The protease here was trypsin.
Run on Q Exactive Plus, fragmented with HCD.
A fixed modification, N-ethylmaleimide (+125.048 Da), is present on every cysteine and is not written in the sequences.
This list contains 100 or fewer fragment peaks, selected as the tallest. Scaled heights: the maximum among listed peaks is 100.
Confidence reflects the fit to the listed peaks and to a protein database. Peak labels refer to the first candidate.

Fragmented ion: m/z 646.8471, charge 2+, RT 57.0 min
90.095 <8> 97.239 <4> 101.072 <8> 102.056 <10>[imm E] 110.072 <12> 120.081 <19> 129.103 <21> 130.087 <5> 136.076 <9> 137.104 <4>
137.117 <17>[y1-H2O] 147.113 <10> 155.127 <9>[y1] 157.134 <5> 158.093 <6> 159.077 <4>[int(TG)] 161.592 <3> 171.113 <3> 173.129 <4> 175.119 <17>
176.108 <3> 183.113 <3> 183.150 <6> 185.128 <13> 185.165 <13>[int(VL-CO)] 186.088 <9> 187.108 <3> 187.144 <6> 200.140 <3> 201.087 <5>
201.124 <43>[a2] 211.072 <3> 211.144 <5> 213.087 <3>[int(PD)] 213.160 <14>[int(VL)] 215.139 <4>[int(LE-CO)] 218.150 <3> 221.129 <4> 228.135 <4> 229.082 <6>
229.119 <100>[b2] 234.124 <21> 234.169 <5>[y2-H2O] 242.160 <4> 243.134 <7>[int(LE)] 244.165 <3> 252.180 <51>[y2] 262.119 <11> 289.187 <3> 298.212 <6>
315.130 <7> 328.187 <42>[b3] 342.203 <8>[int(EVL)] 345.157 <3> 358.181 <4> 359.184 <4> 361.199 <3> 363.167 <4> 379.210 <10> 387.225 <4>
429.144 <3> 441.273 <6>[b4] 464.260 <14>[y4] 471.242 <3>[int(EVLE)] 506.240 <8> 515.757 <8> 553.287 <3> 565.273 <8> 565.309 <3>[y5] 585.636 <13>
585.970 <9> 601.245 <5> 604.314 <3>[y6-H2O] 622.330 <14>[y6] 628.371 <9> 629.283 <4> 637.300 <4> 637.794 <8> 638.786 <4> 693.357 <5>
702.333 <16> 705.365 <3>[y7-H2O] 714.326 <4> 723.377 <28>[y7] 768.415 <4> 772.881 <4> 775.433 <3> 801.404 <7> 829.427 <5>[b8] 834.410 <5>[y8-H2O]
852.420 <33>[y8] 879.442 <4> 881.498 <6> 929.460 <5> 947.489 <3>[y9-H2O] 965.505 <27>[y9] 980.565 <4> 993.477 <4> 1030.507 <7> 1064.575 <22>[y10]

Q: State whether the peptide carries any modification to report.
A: Yes, this peptide has a heavy SILAC label on K12.

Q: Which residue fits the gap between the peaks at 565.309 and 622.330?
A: Between the peaks lies a gap of 57.021, matching glycine (G), for which the residue mass is 57.021.

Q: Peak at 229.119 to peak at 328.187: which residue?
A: The match is valine (V): gap 99.068, residue mass 99.068.

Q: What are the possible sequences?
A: VEVLETGTPDPK(+8.01)
Probability: 99%

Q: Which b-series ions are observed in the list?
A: b2, b3, b4 and b8.

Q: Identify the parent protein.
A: Protein hu-li tai shao (hts, Q02645), residues 457 to 468; it is shared, with other genes numbering 1.

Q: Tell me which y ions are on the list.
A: y1, y2, y4, y5, y6, y7, y8, y9 and y10.